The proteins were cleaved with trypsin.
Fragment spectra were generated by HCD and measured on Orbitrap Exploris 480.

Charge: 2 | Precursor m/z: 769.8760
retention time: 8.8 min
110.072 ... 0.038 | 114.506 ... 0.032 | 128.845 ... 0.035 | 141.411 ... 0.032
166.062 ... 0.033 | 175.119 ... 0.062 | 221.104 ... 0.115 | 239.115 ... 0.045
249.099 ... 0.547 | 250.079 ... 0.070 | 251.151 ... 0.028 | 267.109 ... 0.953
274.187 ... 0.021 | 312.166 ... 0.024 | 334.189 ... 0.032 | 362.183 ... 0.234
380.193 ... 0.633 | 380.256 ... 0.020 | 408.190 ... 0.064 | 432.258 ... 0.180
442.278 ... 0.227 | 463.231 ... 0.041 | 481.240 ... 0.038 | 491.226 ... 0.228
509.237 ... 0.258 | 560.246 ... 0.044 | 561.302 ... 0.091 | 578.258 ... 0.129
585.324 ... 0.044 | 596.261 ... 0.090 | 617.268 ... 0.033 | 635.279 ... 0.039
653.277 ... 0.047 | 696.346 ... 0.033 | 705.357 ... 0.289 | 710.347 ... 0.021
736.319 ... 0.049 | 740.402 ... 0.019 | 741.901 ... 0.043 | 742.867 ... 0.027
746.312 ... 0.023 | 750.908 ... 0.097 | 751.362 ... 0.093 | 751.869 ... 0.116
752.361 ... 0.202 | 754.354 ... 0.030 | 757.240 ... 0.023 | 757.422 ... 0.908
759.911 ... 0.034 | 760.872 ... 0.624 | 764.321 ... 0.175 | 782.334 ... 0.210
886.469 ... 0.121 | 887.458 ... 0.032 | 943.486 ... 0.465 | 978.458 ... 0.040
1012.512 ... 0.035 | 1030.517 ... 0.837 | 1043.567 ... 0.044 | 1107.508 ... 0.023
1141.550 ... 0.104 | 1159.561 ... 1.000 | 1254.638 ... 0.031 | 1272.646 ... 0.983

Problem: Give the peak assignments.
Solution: 175.119: y1 +R, 274.187: y2 +V, 432.258: y4 +GT, 561.302: y5 +E, 757.422: y7 +PV, 886.469: y8 +E, 943.486: y9 +G, 1030.517: y10 +S, 1159.561: y11 +E, 1272.646: y12 +L, 705.357: y13++ +H, 267.109: b2 +EH, 380.193: b3 +L, 509.237: b4 +E, 782.334: b7 +SGE, 978.458: b9 +PV, 740.402: y7-NH3, 1012.512: y10-H2O, 1141.550: y11-H2O, 1254.638: y12-H2O, 696.346: y13-H2O++, 249.099: b2-H2O, 362.183: b3-H2O, 491.226: b4-H2O, 578.258: b5-H2O, 635.279: b6-H2O, 764.321: b7-H2O, 239.115: a2, 481.240: a4, 760.872: parent-H2O++, 251.151: internal HL, 110.072: imm. H

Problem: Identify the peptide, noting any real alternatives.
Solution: EHLESGEPVEGTVR 99%

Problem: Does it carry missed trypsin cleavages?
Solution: The peptide contains none.

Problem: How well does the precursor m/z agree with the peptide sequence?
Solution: Calc. m/z 769.8759, error +0.1 ppm.

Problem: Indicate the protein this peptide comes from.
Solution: 4-hydroxy-3-methylbut-2-enyl diphosphate reductase (ispH, A0A1M6HHQ0, Desulfofundulus thermosubterraneus), residues 427 to 440.